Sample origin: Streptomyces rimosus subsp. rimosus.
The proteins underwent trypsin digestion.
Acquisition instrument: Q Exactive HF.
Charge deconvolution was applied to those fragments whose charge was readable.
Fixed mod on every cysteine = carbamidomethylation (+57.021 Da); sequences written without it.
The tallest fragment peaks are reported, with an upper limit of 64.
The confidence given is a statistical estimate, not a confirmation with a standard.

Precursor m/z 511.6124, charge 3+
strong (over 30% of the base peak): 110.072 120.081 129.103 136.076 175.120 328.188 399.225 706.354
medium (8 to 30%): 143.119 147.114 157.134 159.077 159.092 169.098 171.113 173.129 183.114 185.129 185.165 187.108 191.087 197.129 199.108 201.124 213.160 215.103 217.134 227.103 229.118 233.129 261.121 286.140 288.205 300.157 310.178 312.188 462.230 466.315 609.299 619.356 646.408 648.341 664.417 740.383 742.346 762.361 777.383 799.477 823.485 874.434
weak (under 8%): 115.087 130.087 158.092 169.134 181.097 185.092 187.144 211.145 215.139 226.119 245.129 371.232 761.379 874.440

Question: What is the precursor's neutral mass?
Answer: 1531.815 Da, obtained as 3 × (m/z − 1.00728).

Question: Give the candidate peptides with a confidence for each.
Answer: RVPLPTYPFEGTR (99%)

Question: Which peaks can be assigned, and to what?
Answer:
120.081	immonium F
136.076	immonium Y
158.092	y(1)-17
175.120	y(1)
462.230	y(4)
466.315	b(4)
609.299	y(5)
646.408	b(6)-18
664.417	b(6)
706.354	y(6)

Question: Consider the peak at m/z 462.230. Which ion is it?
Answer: The ion at m/z 462.230 is y(4), corresponding to the last 4 residues (EGTR), charge 1+.

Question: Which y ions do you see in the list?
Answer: y1, y4, y5 and y6.

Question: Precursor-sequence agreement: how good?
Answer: That is an error of +0.4 ppm, since the calculated m/z is 511.6122.

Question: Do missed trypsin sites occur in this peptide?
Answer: 1, located after R1.